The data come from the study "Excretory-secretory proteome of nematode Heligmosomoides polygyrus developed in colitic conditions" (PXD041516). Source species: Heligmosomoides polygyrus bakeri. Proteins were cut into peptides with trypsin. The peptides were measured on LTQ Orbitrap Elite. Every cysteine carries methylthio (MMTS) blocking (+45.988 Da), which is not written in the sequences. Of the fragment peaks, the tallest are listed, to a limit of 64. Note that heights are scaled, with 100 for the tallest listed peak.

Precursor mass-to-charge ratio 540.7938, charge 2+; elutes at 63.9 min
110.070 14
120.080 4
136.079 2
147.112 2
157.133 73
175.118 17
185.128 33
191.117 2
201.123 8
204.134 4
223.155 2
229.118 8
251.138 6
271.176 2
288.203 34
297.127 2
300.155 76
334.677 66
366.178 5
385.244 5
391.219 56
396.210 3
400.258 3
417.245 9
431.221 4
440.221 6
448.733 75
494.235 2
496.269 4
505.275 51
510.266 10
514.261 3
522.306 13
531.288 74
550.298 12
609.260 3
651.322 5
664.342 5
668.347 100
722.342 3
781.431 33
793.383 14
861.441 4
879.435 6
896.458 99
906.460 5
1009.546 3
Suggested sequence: ALDLHNELR
P(correct): 0.99
Also possible: none
PTMs: none | Elemental formula: C46H77N15O15 | Theoretical neutral mass: 1079.5724 Da | Explained intensity: 94% | Bonds covered: 8 of 8 | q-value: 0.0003
Peak annotations: y1 (175.12) | y2 (288.20) | y3 (417.25) | y4 (531.29) | y5 (668.35) | y5++ (334.68) | y6 (781.43) | y6++ (391.22) | y7 (896.46) | y7++ (448.73) | y8 (1009.55) | y8++ (505.28) | b2 (185.13) | b3 (300.16) | b5 (550.30) | b6 (664.34) | b7 (793.38) | b8 (906.46) | y2-NH3 (271.18) | y4-NH3 (514.26) | y5-NH3 (651.32) | y7-NH3 (879.44) | y7-NH3++ (440.22) | y8-H2O++ (496.27) | a2 (157.13) | a5 (522.31) | int(LD-CO) (201.12) | int(LD) (229.12) | int(DLH) (366.18) | int(LHNE) (494.24) | immonium H (110.07)